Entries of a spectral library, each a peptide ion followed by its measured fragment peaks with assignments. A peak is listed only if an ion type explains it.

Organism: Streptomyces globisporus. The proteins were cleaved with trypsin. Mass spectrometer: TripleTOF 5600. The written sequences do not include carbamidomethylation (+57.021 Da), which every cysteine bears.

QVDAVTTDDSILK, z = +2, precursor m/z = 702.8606
72.081,17 <imm V>
86.099,26 <imm L/I>
147.114,20 <y1>
200.143,89 <a2>
210.127,16 <b2-H2O>
211.104,17 <b2-NH3>
228.132,20 <b2>
260.196,24 <y2>
325.152,28 <b3-H2O>
326.130,41 <b3-NH3>
343.165,10 <b3>
387.189,11 <int(DAVT)>
396.194,29 <b4-H2O>
397.173,53 <b4-NH3>
414.201,11 <b4>
433.161,11 <int(TTDD)>
460.309,22 <y4>
495.250,8 <b5-H2O>
575.345,11 <y5>
690.371,14 <y6>
693.856,100 <prec-H2O++>
791.405,41 <y7>
892.470,67 <y8>
927.426,7 <b9-H2O>
991.548,21 <y9>
1014.439,14 <b10-H2O>
1062.560,8 <y10>
1127.525,9 <b11-H2O>
1177.599,59 <y11>
Reliability: high

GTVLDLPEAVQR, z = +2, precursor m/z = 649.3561
72.080,11 <imm V>
86.097,16 <imm L/I>
159.074,3 <b2>
175.118,10 <y1>
240.132,21 <b3-H2O>
258.147,21 <b3>
286.150,5 <y2-NH3>
298.136,5 <int(PEA)>
303.181,3 <y2>
328.185,11 <int(VLD)>
371.222,8 <b4>
397.209,3 <int(PEAV)>
468.248,10 <b5-H2O>
473.289,15 <y4>
486.262,6 <b5>
581.336,9 <b6-H2O>
599.333,5 <b6>
602.318,5 <y5>
682.365,6 <y6-NH3>
699.385,100 <y6>
812.455,44 <y7>
909.474,2 <y8-H2O>
927.478,71 <y8>
1040.578,42 <y9>
Reliability: high

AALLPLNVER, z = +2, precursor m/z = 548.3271
70.067,4 <imm P>
86.099,36 <imm L/I>
143.081,5 <b2>
183.148,3 <int(LP-CO)>
211.145,10 <int(LP)>
256.165,57 <b3>
364.207,11 <y6++>
369.247,8 <b4>
420.755,4 <y7++>
424.259,1 <int(PLNV)>
500.254,1 <y4-NH3>
517.275,5 <y4>
630.361,3 <y5>
710.377,2 <y6-NH3>
727.406,100 <y6>
840.498,14 <y7>
953.588,3 <y8>
Reliability: high